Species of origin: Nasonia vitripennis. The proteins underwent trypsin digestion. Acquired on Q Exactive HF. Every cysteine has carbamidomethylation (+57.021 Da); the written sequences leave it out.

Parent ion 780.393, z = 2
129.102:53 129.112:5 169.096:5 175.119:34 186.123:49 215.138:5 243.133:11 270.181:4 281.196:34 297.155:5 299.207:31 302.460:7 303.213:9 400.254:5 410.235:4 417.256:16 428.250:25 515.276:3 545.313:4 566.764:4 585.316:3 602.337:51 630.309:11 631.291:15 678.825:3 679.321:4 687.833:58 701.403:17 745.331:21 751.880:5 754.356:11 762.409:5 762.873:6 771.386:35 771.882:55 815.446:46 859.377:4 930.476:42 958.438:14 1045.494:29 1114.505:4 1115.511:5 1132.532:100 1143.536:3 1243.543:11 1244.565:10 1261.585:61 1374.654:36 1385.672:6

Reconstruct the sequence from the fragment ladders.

The precursor m/z of 780.393 at charge 2+ translates to a neutral mass of 1558.771 Da.

y-ion series, C-terminus onward, starting at 19.018 (water plus a proton):
y1 175.119: +156.101 = R
y2 303.213: +128.094 = K
y3 417.256: +114.043 = N
y4 545.313: +128.057 = Q
y5 602.337: +57.024 = G
y6 701.403: +99.066 = V
y7 815.446: +114.043 = N
y8 930.476: +115.030 = D
y9 1045.494: +115.018 = D
y10 1132.532: +87.038 = S
y11 1261.585: +129.053 = E
y12 1374.654: +113.069 = L/I
Delta (MH+ - last y): 185.12 = perhaps G + K (order unknown)

Starting from a proton (1.007), the b series reads from the N-terminus:
b2 186.123: +185.116 = perhaps G + K (order unknown)
b3 299.207: +113.084 = L/I
b4 428.250: +129.043 = E
b5 515.276: +87.026 = S
b6 630.309: +115.033 = D
b7 745.331: +115.022 = D
b8 859.377: +114.046 = N
b9 958.438: +99.061 = V
b11 1143.536: +185.098 = perhaps A + N, or G + K, or G + Q (order unknown)
b13 1385.672: +242.136 = perhaps E + L/I, or K + N (order unknown)
Gap from the last b ion to MH+ - H2O: 156.10 = R

Combined: [185.116]LESDDNVGQNKR. These steps give only the mass of each gap. L stands for leucine or isoleucine, which have the same mass.

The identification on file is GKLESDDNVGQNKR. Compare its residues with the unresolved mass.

- GK: calculated 185.116, observed 185.116
Peptide mass: 1558.770 Da (calculated).

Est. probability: 0.99
Interpreted peaks:
129.112 Imm-R
169.096 b2-NH3
175.119 y1
186.123 b2
215.138 LE-CO internal
243.133 LE internal
281.196 b3-H2O
299.207 b3
303.213 y2
400.254 a4
410.235 b4-H2O
417.256 y3
428.250 b4
515.276 b5
545.313 y4
566.764 y10(2+)
585.316 y5-NH3
602.337 y5
630.309 b6
631.291 y11(2+)
678.825 y12-H2O(2+)
679.321 y12-NH3(2+)
687.833 y12(2+)
701.403 y6
745.331 b7
751.880 y13(2+)
771.386 precursor-H2O(2+)
771.882 precursor-NH3(2+)
815.446 y7
859.377 b8
930.476 y8
958.438 b9
1045.494 y9
1115.511 y10-NH3
1132.532 y10
1143.536 b11
1261.585 y11
1374.654 y12
1385.672 b13